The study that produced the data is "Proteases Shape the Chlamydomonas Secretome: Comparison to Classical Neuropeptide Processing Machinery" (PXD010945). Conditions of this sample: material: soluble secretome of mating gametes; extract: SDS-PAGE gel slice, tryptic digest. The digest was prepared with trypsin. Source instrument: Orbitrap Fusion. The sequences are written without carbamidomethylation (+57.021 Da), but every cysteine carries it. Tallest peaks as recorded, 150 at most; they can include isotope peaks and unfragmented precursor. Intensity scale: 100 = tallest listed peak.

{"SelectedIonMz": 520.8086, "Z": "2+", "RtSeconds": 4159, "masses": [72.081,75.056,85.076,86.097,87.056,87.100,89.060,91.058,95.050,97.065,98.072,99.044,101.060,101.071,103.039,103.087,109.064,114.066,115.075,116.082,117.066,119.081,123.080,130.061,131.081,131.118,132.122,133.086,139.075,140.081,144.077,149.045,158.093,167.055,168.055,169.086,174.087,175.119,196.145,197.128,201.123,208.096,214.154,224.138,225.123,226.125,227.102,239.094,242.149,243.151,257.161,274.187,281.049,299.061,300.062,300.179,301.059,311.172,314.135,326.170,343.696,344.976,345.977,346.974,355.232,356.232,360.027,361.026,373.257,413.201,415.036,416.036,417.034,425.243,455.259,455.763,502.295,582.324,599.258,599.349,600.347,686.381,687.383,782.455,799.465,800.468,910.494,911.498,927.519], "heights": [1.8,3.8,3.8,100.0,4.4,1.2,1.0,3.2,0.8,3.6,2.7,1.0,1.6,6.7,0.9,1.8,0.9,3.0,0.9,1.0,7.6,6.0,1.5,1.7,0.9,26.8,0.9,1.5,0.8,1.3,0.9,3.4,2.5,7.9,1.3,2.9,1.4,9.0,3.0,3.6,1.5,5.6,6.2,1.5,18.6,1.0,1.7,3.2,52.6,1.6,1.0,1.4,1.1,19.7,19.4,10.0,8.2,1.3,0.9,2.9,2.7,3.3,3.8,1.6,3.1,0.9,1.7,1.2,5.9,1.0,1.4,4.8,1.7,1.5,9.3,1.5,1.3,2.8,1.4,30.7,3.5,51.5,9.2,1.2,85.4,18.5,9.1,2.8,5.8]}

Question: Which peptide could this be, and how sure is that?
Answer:
- IQISPEVVR: 0.99

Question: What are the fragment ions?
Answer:
72.081: imm. V
86.097: imm. L/I
87.100: imm. L/I isotope
101.071: imm. Q
158.093: y1-NH3
175.119: y1
201.123: internal IS
214.154: a2
224.138: b2-H2O
225.123: b2-NH3
226.125: b2-NH3 isotope
227.102: internal PE
242.149: b2
243.151: b2 isotope
257.161: y2-NH3
274.187: y2
300.179: y5++
314.135: internal SPE
326.170: internal PEV
343.696: y6++
355.232: b3
373.257: y3
413.201: internal SPEV
425.243: b4-NH3
455.259: y8-H2O++
455.763: y8-H2O++ isotope
502.295: y4
582.324: y5-NH3
599.349: y5
600.347: y5 isotope
686.381: y6
687.383: y6 isotope
799.465: y7
800.468: y7 isotope
910.494: y8-NH3
911.498: y8-NH3 isotope
927.519: y8

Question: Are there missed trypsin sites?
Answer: Missed sites: 0.